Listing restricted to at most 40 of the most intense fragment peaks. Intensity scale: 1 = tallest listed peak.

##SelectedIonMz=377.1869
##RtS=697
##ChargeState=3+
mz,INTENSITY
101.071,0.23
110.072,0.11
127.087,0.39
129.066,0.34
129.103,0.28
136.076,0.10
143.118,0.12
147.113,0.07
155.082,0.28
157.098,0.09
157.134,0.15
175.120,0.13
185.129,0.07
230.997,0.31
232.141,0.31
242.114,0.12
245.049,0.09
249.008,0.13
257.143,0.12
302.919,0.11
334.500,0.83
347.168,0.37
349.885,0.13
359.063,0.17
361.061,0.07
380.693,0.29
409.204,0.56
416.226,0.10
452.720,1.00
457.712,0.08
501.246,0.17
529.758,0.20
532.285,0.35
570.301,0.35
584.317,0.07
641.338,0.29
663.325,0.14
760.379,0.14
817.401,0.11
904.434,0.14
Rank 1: AGPSGPMGKDGR
How sure: 99%
Mods: none
Precursor mass error: +3.8 ppm
Intensity explained: 67%
Peptide ends: one end was not made by the enzyme
Order not fixed by the main ion series: G8-K9
Labelled peaks: 452.720 = y9^2, 334.500 = y10^3, 409.204 = y8^2, 127.087 = GP-CO internal, 347.168 = y3, 532.285 = y5, 129.066 = b2, 232.141 = y2, 380.693 = y7^2, 155.082 = GP internal, 101.071 = a2, 529.758 = y11^2, 501.246 = y10^2, 663.325 = y6, 760.379 = y7, 904.434 = y9, 175.120 = y1, 242.114 = GPS internal, 817.401 = y8

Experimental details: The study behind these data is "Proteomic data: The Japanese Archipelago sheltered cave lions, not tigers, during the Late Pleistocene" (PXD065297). Sample details: organism: Panthera tigris; material: bone; setting: modern museum specimen; extract: ammonium bicarbonate extraction, trypsin digestion. Digestion was done with trypsin. Spectra were acquired by HCD fragmentation; the instrument was Orbitrap Exploris 480.